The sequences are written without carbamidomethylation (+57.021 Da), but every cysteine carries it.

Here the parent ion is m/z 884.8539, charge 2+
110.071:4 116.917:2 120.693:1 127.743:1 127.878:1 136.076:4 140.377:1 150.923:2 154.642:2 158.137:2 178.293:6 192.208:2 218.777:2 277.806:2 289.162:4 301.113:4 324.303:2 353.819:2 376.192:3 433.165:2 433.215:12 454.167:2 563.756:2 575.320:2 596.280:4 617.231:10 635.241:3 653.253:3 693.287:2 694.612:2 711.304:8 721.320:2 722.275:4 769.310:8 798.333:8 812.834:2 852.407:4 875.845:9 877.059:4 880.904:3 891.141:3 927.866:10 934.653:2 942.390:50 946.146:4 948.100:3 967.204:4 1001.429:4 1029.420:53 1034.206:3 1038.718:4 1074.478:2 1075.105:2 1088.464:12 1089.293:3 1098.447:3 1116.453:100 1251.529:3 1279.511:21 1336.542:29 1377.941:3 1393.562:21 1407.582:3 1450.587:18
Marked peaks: {"y3": 289.162, "y4": 376.192, "y5": 433.215, "y6": 596.280, "y7": 711.304, "y8": 798.333, "y10": 942.390, "y11": 1029.420, "y12": 1116.453, "y13": 1279.511, "y14": 1336.542, "y15": 1393.562, "y16": 1450.587, "y17++": 769.310, "y18++": 812.834, "b6": 433.165, "b8": 653.253, "y7-H2O": 693.287, "y12-H2O": 1098.447, "b4-H2O": 301.113, "b8-H2O": 635.241, "b9-H2O": 722.275, "precursor-H2O++": 875.845, "imm Y": 136.076}
Candidate sequences:
* GSSSGGGYSSGSSS(fo)YGSGGR	90%
Precursor error: +0.0 ppm; Explained intensity: 75%; Backbone bonds with an ion: 15 of 19; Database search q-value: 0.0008; Protein match: Keratin, type II cytoskeletal 2 epidermal (KRT2, P35908); Protein's organism: Homo sapiens; Observed mass: 1767.693 Da; Residues whose order the peaks leave open: G1-S2, G11-S12, G18-R20

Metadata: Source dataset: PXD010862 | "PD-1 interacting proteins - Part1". Organism(s): Mus musculus. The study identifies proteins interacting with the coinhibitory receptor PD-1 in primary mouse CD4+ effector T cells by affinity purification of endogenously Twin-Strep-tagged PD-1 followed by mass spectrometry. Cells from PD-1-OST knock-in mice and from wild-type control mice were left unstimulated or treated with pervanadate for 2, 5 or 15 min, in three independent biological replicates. Proteolysis was carried out with trypsin. The mass spectrometer was Orbitrap Fusion Lumos. Fragment m/z values are singly charged equivalents where a charge could be assigned, and as recorded otherwise.